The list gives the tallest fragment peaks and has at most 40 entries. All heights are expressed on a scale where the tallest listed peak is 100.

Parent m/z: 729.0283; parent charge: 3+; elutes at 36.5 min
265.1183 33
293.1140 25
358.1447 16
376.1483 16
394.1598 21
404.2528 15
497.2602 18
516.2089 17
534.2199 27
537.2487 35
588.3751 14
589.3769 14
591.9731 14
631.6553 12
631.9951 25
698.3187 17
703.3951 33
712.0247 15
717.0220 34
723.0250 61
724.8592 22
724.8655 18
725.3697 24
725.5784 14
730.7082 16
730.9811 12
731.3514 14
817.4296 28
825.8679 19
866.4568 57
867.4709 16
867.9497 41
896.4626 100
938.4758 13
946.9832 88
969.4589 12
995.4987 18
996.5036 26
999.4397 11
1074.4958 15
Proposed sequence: EYTGTGKPQEVEYDALVGTK
ID confidence: 0.99
Mods: none
Elemental formula: C96H149N23O35
Precursor mass error: +2.0 ppm
Share of listed intensity explained: 72%
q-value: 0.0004
Order not shown by the fragments: E1-Y2, G6-K7, P8-V11, A15-L16, V17-G18, T19-K20
Assigned peaks: y4 at 404.2528; y6 at 588.3751; y7 at 703.3951; y8 at 866.4568; y9 at 995.4987; y13^2 at 724.8655; y15^2 at 817.4296; y16^2 at 867.9497; y17^2 at 896.4626; y18^2 at 946.9832; y18^3 at 631.6553; b2 at 293.1140; b3 at 394.1598; b18^2 at 969.4589; y18-NH3^2 at 938.4758; b3-H2O at 376.1483; b5-H2O at 534.2199; b10-H2O^2 at 537.2487; b15-H2O^2 at 825.8679; a2 at 265.1183; prec-H2O^3 at 723.0250; y18^3 iso1 at 631.9951; y13^2 iso1 at 725.3697

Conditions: The origin of the sample is Phocaeicola dorei CL02T00C15. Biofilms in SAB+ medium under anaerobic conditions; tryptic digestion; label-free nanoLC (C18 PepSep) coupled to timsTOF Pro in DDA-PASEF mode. The sample: strain: CL02T00C15; medium: SAB+ broth. The sample was digested using trypsin. The instrument was timsTOF Pro.